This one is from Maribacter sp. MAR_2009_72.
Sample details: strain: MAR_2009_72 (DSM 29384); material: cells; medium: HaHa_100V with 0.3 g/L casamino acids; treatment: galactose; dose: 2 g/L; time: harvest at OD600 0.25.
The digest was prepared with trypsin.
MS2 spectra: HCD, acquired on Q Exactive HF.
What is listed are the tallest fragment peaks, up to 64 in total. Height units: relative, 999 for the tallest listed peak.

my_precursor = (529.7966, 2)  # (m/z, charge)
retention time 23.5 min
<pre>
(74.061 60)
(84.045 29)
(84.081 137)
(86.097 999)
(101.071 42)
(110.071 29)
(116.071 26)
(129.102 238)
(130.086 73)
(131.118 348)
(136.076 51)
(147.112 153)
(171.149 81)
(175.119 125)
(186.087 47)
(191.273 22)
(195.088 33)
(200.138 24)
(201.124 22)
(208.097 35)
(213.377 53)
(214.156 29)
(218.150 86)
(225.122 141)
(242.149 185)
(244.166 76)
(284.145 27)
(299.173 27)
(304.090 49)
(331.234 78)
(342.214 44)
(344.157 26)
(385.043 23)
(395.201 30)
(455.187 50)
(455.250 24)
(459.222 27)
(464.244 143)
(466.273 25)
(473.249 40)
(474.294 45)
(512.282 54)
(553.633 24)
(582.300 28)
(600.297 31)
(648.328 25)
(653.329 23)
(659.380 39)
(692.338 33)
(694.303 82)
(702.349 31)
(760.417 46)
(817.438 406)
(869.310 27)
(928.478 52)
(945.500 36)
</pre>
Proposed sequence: LQGTNAE[Methyl]LAK - 0.90
Modified residues: methylation on E7
Monoisotopic mass: 1057.5768 Da
Precursor error: +1.8 ppm
Share of listed intensity explained: 68%
Cleavages seen: 8 of 9
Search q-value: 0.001
Order not shown by the fragments: N5-A6
Fragment ions: imm. L/I at 86.097; y8 at 817.438; y1-H2O at 129.102; b2 at 242.149; y1 at 147.112; y9-H2O 2+ at 464.244; b2-NH3 at 225.122; imm. K-NH3 at 84.081; y2 at 218.150; y3 at 331.234; y1-NH3 at 130.086; imm. T at 74.061; y9-NH3 at 928.478; internal-QG at 186.087; y7 at 760.417; y4 at 474.294; imm. Q at 101.071; y9 2+ at 473.249; y6 at 659.380; y9 at 945.500; imm. Q-NH3 at 84.045; a2 at 214.156; b3 at 299.173; internal-GTNA at 344.157; y2-H2O at 200.138; y2-NH3 at 201.124